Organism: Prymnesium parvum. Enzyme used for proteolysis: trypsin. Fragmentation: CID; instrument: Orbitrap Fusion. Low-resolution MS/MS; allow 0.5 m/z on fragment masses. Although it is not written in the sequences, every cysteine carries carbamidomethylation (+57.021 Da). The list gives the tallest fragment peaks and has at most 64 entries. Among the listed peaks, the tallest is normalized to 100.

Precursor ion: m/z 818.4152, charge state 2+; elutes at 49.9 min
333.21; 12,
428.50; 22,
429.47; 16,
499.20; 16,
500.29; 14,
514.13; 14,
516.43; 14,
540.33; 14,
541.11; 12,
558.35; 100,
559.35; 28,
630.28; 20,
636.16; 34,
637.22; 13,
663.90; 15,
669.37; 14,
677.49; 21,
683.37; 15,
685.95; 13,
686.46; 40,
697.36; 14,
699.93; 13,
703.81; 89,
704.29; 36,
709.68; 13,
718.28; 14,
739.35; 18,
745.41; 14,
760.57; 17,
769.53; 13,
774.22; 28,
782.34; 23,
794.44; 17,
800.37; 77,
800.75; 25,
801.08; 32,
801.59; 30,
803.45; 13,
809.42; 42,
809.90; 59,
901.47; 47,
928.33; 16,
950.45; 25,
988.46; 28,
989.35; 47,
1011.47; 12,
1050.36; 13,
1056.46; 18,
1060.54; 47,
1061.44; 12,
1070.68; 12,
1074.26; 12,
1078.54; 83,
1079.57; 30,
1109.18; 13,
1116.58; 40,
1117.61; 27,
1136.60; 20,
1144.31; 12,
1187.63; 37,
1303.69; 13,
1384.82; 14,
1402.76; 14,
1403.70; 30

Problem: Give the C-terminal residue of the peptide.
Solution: K (lysine).

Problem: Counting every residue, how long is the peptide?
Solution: Length: 16 residues.

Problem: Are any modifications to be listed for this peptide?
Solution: No, nothing to report.

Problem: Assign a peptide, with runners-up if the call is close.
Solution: LSTFAGASSQQPQVSK
Certainty: almost certain

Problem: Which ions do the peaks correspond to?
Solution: 333.21 is y3, 558.35 is y5, 686.46 is y6, 901.47 is y8, 988.46 is y9, 1116.58 is y11, 1187.63 is y12, 950.45 is b10, 1078.54 is b11, 1303.69 is b13, 1402.76 is b14, 540.33 is y5-H2O, 669.37 is y6-NH3, 630.28 is b7-H2O, 1060.54 is b11-H2O, 794.44 is a9, 809.90 is parent-H2O++, 1061.44 is b11-H2O M+1, 1079.57 is b11 M+1, 1117.61 is y11 M+1

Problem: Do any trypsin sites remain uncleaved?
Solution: None.

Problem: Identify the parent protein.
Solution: histidine kinase (AB1Y20_023688, A0AB34JFF5), residues 223 to 238.

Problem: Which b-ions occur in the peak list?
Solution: b10, b11, b13 and b14.

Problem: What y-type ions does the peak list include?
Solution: y3, y5, y6, y8, y9, y11 and y12.